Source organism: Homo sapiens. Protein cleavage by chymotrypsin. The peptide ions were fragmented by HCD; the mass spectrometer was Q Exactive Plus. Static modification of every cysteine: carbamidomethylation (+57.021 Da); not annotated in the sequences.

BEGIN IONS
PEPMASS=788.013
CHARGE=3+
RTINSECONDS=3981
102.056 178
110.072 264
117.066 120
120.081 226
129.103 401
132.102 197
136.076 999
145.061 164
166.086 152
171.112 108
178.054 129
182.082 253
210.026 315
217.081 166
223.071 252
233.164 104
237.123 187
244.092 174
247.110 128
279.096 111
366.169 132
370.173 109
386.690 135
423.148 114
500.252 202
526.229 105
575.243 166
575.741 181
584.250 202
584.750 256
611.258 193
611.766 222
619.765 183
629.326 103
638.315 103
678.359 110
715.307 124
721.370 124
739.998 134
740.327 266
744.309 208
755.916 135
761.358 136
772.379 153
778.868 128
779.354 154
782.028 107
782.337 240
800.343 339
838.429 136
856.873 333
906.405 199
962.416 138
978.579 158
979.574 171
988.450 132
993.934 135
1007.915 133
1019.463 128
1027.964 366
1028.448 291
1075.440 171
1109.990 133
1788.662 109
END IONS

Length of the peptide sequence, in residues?
The peptide has 20 residues.

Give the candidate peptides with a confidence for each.
SGYDQVLHEDETTN(+0.98)RMHESL 0.98

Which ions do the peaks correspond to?
- 102.06: imm. E
- 110.07: imm. H
- 117.07: a2
- 132.10: y1
- 136.08: imm. Y
- 145.06: b2
- 386.69: y6(2+)
- 423.15: b4
- 740.00: y18(3+)
- 740.33: y18(3+)+i
- 772.38: y6
- 782.34: p-NH3(3+)
- 800.34: y13(2+)
- 856.87: y14(2+)
- 906.41: y15(2+)
- 988.45: y8
- 1007.92: b17(2+)
- 1019.46: y17-NH3(2+)
- 1027.96: y17(2+)